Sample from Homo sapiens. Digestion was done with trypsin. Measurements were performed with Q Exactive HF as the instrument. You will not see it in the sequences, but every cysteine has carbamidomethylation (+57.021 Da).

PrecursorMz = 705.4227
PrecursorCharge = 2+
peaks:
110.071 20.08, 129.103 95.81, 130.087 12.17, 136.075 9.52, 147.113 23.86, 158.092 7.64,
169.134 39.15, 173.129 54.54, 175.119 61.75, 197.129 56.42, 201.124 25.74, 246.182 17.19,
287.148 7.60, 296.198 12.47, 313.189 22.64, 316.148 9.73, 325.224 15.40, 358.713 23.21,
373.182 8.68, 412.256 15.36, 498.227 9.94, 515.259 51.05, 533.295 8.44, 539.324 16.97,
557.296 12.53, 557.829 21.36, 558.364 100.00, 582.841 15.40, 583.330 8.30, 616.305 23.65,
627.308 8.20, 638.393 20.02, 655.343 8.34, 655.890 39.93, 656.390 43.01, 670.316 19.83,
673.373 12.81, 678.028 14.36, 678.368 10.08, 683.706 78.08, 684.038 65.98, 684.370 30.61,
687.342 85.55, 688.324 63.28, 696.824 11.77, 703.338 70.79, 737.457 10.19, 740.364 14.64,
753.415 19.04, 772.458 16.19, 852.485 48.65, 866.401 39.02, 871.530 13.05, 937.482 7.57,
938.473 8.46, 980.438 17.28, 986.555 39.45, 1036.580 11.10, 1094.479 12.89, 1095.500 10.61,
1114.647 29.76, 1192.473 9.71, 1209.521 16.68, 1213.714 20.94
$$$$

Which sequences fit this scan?
VPVKDVVDPSKVK (99%)

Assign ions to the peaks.
129.103: y_1-H2O, 130.087: y_1-NH3, 147.113: y_1, 169.134: a_2, 197.129: b_2, 246.182: y_2, 296.198: b_3, 313.189: int. PSK, 325.224: int. PVK, 412.256: int. PSKV, 539.324: b_5, 557.829: y_10²⁺, 558.364: y_5, 582.841: b_11²⁺, 638.393: b_6, 655.890: y_12²⁺, 656.390: y_12²⁺ 13C, 737.457: b_7, 772.458: y_7, 852.485: b_8, 871.530: y_8, 986.555: y_9, 1036.580: b_10, 1114.647: y_10, 1213.714: y_11

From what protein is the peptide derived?
Filamin-B (FLNB, O75369), residues 1413 to 1425.

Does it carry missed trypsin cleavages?
Yes; the enzyme missed 2, after K4 and K11.

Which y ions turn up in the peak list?
y1, y2, y5, y7, y8, y9, y10, y11 and y12.

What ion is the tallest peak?
It is y_5 at m/z 558.364: the last 5 residues (PSKVK), charge 1+.